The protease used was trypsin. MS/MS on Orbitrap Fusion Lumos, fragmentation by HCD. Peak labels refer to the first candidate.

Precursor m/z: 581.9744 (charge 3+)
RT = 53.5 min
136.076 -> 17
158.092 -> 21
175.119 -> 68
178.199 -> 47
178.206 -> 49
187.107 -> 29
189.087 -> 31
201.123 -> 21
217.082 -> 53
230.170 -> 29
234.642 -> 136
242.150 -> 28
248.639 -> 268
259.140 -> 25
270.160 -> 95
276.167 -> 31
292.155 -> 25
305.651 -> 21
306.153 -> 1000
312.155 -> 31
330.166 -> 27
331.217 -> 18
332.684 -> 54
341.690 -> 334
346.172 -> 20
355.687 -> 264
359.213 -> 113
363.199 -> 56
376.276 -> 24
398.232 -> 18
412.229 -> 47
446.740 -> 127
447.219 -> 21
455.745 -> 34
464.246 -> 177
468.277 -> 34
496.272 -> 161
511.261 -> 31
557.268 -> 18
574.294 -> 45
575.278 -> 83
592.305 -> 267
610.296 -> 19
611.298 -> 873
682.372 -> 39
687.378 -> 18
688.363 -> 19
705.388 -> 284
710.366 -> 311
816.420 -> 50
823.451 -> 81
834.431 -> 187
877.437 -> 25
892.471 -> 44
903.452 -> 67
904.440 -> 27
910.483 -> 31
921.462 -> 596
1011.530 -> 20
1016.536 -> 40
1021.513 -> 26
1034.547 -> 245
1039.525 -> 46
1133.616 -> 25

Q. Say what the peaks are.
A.
* 175.119 = y1
* 276.167 = y2
* 363.199 = y3
* 464.246 = y4
* 592.305 = y5
* 705.388 = y6
* 834.431 = y7
* 921.462 = y8
* 1034.547 = y9
* 1133.616 = y10
* 359.213 = b1
* 496.272 = b2
* 248.639 = b2(2+)
* 611.298 = b3
* 306.153 = b3(2+)
* 710.366 = b4
* 355.687 = b4(2+)
* 823.451 = b5
* 412.229 = b5(2+)
* 910.483 = b6
* 455.745 = b6(2+)
* 1039.525 = b7
* 158.092 = y1-NH3
* 259.140 = y2-NH3
* 346.172 = y3-NH3
* 447.219 = y4-NH3
* 574.294 = y5-H2O
* 575.278 = y5-NH3
* 687.378 = y6-H2O
* 688.363 = y6-NH3
* 816.420 = y7-H2O
* 903.452 = y8-H2O
* 904.440 = y8-NH3
* 1016.536 = y9-H2O
* 892.471 = b6-H2O
* 446.740 = b6-H2O(2+)
* 1021.513 = b7-H2O
* 511.261 = b7-H2O(2+)
* 331.217 = a1
* 468.277 = a2
* 682.372 = a4
* 1011.530 = a7
* 189.087 = internal-TS
* 201.123 = internal-LS
* 217.082 = internal-SE
* 242.150 = internal-LQ
* 312.155 = internal-LSE-H2O
* 330.166 = internal-LSE
* 230.170 = intact tag

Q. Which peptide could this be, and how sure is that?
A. {"[TMT6plex]-EHDVLSELQTSTR": 0.99}